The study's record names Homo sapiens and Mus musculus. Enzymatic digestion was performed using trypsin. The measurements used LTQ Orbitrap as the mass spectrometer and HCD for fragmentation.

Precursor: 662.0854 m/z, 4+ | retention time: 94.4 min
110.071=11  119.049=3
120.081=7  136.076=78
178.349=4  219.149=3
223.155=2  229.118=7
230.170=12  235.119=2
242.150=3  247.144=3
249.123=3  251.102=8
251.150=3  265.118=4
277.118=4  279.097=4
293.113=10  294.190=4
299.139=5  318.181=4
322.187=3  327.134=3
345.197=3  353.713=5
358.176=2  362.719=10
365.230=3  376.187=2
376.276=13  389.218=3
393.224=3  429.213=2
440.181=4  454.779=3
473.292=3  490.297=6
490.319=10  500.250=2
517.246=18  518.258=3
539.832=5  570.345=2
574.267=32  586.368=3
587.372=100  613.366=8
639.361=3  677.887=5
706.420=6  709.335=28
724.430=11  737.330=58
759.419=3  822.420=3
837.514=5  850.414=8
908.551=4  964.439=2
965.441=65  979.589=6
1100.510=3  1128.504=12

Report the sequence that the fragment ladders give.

The precursor sits at m/z 662.0854 with charge 4+, so the neutral mass is 2644.312 Da.

y-ion series, C-terminus onward, starting at 19.018 (water plus a proton):
y1 376.276: +357.258 = K(+229.16)
y2 490.319: +114.043 = N
y3 587.372: +97.053 = P
y4 724.430: +137.058 = H
y5 837.514: +113.084 = L/I
y6 908.551: +71.037 = A
y7 979.589: +71.038 = A
Gap from the last y ion to MH+: 1665.73 = a stretch that the mass alone does not identify

b ions in order from the N-terminus, measured from a proton (1.007):
b1 345.197: +344.190 = D with the terminal +229.16
b3 517.246: +172.049 = a gap, perhaps D + G
b4 574.267: +57.021 = G
b5 737.330: +163.063 = Y
b6 850.414: +113.084 = L/I
b7 965.441: +115.027 = D
b8 1128.504: +163.063 = Y

Across the two ladders, b 1128.504 to the complement of y 979.589: 538.23 = a stretch that the mass alone does not identify

That gives (tmt)-D<172.049>GYLDY<538.23>AALHPNK(tmt); these steps do not settle the rest. Read L as L or I.

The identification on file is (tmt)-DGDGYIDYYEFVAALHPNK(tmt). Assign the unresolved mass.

- GD: calculated 172.048, observed 172.049
- YEFV: calculated 538.243, observed 538.23
Peptide mass: 2644.322 Da (calculated).

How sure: secure
Identified fragments:
y1	376.276
y2	490.319
y3	587.372
y3++	294.190
y4	724.430
y4++	362.719
y4+++	242.150
y5	837.514
y6	908.551
y6++	454.779
y7	979.589
y7++	490.297
y8++	539.832
y9++	613.366
y10++	677.887
y11++	759.419
b1	345.197
b3	517.246
b4	574.267
b5	737.330
b6	850.414
b7	965.441
b8	1128.504
y2-NH3	473.292
y3-NH3	570.345
y4-H2O	706.420
a5	709.335
a6	822.420
a8	1100.510
internal FV-CO	219.149
internal LH-CO	223.155
internal ID	229.118
internal HP	235.119
internal FV	247.144
internal EF-CO	249.123
internal DY-CO	251.102
internal LH	251.150
internal YE-CO	265.118
internal EF	277.118
internal DY	279.097
internal YE	293.113
internal YY-CO	299.139
internal FVA	318.181
internal ALH	322.187
internal YY	327.134
internal EFV-H2O	358.176
internal EFV	376.187
internal FVAA	389.218
internal AALH	393.224
internal YEF	440.181
imm H	110.071
imm F	120.081
imm Y	136.076
tag ion	230.170